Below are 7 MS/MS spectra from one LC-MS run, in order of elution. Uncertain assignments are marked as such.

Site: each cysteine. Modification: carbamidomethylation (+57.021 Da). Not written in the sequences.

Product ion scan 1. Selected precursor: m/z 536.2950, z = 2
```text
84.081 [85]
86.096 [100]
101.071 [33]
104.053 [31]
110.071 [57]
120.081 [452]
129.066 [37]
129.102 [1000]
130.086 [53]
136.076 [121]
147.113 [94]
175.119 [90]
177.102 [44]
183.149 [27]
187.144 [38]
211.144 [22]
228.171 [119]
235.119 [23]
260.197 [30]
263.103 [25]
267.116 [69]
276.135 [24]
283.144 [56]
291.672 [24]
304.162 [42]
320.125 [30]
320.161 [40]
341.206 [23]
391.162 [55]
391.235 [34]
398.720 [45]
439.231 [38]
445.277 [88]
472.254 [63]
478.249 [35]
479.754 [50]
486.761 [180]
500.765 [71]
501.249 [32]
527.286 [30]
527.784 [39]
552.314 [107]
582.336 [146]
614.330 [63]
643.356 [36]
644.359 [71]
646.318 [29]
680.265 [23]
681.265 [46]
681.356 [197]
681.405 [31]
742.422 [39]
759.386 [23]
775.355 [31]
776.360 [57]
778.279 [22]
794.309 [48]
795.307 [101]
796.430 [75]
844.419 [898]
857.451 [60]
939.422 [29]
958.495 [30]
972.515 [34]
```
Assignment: VKYEITYR (near certain, 99%)
Calculated monoisotopic mass: 1070.5760 Da | Precursor neutral mass: 1070.575 Da | Order not shown by the fragments: T6-Y7
Assignments:
84.081: immonium K-NH3
86.096: immonium L/I
136.076: immonium Y
175.119: y1
211.144: b2-NH3
228.171: b2
391.235: b3
439.231: y3
478.249: y7-NH3++
486.761: y7++
527.286: precursor-H2O++
527.784: precursor-NH3++
552.314: y4
681.356: y5
844.419: y6
972.515: y7

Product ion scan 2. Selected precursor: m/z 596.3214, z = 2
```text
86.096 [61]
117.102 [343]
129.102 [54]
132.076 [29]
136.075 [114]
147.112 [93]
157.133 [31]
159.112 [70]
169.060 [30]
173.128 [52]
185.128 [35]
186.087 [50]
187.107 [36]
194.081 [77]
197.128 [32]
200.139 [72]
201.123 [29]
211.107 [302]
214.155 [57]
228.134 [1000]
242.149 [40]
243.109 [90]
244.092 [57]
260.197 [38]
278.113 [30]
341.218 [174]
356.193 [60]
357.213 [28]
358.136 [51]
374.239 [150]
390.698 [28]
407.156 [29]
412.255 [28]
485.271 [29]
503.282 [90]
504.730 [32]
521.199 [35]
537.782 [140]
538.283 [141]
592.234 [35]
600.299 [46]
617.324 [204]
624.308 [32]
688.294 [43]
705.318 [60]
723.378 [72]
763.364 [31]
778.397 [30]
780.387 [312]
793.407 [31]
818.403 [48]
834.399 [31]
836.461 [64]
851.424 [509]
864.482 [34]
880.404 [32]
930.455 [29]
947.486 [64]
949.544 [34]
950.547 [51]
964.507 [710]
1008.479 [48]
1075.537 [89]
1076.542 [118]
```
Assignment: VQLAYNENLK (near certain, 99%)
Calculated monoisotopic mass: 1190.6295 Da | Precursor neutral mass: 1190.628 Da | Order not shown by the fragments: V1-Q2
Assignments:
86.096: immonium L/I
129.102: y1-H2O
136.075: immonium Y
147.112: y1
157.133: int. LA-CO
185.128: int. LA
200.139: a2
211.107: b2-NH3
214.155: int. QL-CO
228.134: b2
242.149: int. QL
244.092: int. NE
260.197: y2
278.113: int. YN
341.218: b3
357.213: y3-NH3
358.136: int. NEN
374.239: y3
390.698: y6++
407.156: int. YNE
412.255: b4
485.271: y4-H2O
503.282: y4
521.199: int. YNEN
537.782: y9-H2O++
538.283: y9-H2O++ isotope
600.299: y5-NH3
617.324: y5
763.364: y6-NH3
780.387: y6
818.403: b7
834.399: y7-NH3
851.424: y7
947.486: y8-NH3
964.507: y8
1075.537: y9-NH3
1076.542: y9-NH3 isotope

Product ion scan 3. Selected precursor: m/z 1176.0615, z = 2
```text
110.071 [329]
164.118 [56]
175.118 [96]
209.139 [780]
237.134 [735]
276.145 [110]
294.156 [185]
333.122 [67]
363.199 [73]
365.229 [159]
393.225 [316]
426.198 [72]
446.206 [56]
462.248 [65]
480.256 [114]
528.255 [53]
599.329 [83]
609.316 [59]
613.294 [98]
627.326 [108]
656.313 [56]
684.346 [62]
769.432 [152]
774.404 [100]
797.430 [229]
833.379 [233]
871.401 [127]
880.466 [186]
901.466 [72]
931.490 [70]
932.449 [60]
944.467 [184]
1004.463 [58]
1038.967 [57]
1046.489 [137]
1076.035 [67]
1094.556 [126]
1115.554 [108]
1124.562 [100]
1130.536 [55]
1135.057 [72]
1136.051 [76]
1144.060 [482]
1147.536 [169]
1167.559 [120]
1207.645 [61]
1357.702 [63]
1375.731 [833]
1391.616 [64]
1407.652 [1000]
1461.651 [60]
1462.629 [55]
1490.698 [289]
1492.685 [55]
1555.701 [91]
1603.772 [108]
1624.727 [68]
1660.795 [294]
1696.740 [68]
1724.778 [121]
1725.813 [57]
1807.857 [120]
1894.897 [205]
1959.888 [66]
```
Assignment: HVGVSFGLM[Oxidation]PYTNVGYSYTSR (near certain, 99%)
Calculated monoisotopic mass: 2350.1052 Da | Precursor neutral mass: 2350.108 Da | Order not shown by the fragments: H1-V2, P10-Y11, G15-Y16, S17-Y18, T19-S20
Assignments:
110.071: immonium H
175.118: y1
209.139: a2
237.134: b2
276.145: b3-H2O
294.156: b3
363.199: y3
365.229: a4
393.225: b4
462.248: b5-H2O
480.256: b5
599.329: a6
609.316: b6-H2O
613.294: y5
627.326: b6
684.346: b7
769.432: a8
797.430: b8
833.379: y7
880.466: b9-CH4SO
932.449: y8
944.467: b9
1046.489: y9
1144.060: precursor-CH4SO++
1147.536: y10
1407.652: y12
1490.698: y13-CH4SO
1603.772: y14-CH4SO
1660.795: y15-CH4SO
1807.857: b17-H2O
1894.897: y17-CH4SO

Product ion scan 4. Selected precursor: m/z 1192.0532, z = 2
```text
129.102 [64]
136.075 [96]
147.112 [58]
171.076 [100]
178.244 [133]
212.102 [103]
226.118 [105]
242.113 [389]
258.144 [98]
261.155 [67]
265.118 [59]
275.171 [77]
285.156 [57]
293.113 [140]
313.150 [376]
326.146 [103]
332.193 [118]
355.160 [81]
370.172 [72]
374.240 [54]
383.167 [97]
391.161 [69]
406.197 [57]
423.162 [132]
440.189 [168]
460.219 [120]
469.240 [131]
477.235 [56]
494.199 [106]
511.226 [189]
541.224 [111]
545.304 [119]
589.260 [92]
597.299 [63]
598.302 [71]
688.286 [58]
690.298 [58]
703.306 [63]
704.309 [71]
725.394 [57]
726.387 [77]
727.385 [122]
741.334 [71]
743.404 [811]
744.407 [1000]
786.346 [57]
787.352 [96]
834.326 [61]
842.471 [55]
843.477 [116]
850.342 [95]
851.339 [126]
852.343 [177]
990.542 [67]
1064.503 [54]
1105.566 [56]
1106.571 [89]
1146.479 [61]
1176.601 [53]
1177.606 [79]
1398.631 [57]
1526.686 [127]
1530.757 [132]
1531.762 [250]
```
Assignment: SGATFENM[Oxidation]PQEADFVPTGNVQK (very likely, 90%)
Calculated monoisotopic mass: 2382.0798 Da | Precursor neutral mass: 2382.092 Da | Order not shown by the fragments: S1-F14, P16-T17, G18-N19
Assignments:
129.102: y1-H2O
147.112: y1
258.144: y2-NH3
275.171: y2
374.240: y3
545.304: y5
725.394: y7-H2O
743.404: y7
842.471: y8

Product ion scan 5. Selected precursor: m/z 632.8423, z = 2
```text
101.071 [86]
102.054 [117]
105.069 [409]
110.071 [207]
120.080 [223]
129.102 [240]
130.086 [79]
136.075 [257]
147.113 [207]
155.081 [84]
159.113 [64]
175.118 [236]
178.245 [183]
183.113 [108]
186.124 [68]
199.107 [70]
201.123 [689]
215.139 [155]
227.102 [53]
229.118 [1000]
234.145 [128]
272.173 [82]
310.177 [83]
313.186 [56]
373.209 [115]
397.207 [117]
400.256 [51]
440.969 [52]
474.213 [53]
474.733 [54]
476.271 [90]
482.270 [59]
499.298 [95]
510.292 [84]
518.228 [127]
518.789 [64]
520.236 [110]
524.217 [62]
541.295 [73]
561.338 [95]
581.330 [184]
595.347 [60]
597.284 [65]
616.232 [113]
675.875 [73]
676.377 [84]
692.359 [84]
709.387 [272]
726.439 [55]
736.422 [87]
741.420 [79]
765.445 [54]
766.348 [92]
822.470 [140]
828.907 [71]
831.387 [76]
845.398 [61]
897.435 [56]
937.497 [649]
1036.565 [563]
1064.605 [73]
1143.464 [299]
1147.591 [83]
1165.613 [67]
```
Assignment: VEVDLQALSYK (near certain, 99%)
Calculated monoisotopic mass: 1263.6711 Da | Precursor neutral mass: 1263.670 Da | Order not shown by the fragments: none
Assignments:
101.071: immonium Q
102.054: immonium E
129.102: y1-H2O
130.086: y1-NH3
136.075: immonium Y
147.113: y1
201.123: a2
229.118: b2
310.177: y2
313.186: int. LQA
397.207: y3
510.292: y4
518.789: y9++
581.330: y5
692.359: y6-NH3
709.387: y6
822.470: y7
937.497: y8
1036.565: y9
1147.591: y10-H2O
1165.613: y10

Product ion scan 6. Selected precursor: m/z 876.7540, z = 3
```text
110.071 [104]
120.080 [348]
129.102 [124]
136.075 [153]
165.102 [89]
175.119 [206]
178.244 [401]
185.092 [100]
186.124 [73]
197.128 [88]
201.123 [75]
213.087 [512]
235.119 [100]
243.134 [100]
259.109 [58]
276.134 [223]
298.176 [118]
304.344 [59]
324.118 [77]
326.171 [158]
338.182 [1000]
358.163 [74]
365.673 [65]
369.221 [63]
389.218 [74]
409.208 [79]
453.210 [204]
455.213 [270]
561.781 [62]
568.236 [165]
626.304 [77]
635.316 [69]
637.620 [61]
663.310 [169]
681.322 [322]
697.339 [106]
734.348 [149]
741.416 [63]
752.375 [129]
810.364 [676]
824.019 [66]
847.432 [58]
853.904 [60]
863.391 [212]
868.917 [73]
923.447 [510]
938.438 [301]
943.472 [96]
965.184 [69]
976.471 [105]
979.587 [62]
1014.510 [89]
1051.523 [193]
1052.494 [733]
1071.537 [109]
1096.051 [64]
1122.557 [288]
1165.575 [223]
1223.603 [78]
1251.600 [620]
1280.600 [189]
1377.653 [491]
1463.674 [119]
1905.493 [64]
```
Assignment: FQLPHEGELAEPDIEIELDDYR (likely, 65%) or FQLPHEGEIAEPDIEIELDDYR (long shot, 35%)
Precursor neutral mass: 2627.240 Da
Assignments under the best match:
110.071: immonium H
120.080: immonium F
136.075: immonium Y
175.119: y1
185.092: int. PD-CO
213.087: int. PD
235.119: int. PH
243.134: int. EL
259.109: b2-NH3
276.134: b2
326.171: int. PDI
338.182: y2
358.163: int. DIE
389.218: b3
453.210: y3
455.213: int. EPDI
561.781: b10++
568.236: y4
626.304: b11++
663.310: y5-H2O
681.322: y5
697.339: int. PDIEIE
752.375: b6
810.364: y6
923.447: y7
938.438: b8
1051.523: b9
1052.494: y8
1122.557: b10
1165.575: y9
1223.603: a11
1251.600: b11
1280.600: y10
1377.653: y11
1463.674: b13

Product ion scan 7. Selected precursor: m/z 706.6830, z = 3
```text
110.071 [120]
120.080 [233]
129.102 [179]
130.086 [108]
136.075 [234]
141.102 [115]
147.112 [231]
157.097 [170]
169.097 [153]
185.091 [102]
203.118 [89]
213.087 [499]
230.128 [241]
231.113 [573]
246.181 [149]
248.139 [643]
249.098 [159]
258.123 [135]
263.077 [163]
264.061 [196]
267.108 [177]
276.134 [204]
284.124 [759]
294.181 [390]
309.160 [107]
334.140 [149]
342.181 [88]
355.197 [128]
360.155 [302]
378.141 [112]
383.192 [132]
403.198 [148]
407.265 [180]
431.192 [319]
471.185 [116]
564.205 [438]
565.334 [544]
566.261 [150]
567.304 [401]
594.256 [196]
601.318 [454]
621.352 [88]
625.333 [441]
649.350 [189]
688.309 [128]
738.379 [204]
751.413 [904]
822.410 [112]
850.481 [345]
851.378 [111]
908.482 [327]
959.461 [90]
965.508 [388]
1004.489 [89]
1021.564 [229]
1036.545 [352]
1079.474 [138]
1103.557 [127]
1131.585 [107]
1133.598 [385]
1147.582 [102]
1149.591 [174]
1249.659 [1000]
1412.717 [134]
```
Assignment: QFPDFAYPMLGLHPEEVK (near certain, 99%)
Calculated monoisotopic mass: 2117.0292 Da | Precursor neutral mass: 2117.027 Da | Order not shown by the fragments: Q1-F2, P3-A6, P8-M9, G11-L12, P14-E16
Assignments:
110.071: immonium H
120.080: immonium F
129.102: y1-H2O
130.086: y1-NH3
136.075: immonium Y
147.112: y1
246.181: y2
248.139: a2
258.123: b2-H2O
276.134: b2
334.140: int. DFA
360.155: int. FPD
431.192: int. PDFA
471.185: b4-NH3
594.256: int. PDFAY
601.318: y5
625.333: y11++
649.350: int. PMLGLH
688.309: b6-H2O
738.379: y6
851.378: b7-H2O
908.482: y8
1021.564: y9
1079.474: b9-H2O
1249.659: y11
1412.717: y12

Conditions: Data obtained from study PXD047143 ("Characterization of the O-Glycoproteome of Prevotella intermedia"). The biological source of the sample is Prevotella intermedia ATCC 25611 = DSM 20706. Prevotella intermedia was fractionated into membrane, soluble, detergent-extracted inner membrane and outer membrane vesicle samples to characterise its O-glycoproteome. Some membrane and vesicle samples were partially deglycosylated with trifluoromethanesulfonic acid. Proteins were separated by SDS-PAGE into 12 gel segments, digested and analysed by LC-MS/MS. Sample details: strain: ATCC 25611. The protease used was trypsin. MS used: Orbitrap Fusion Lumos.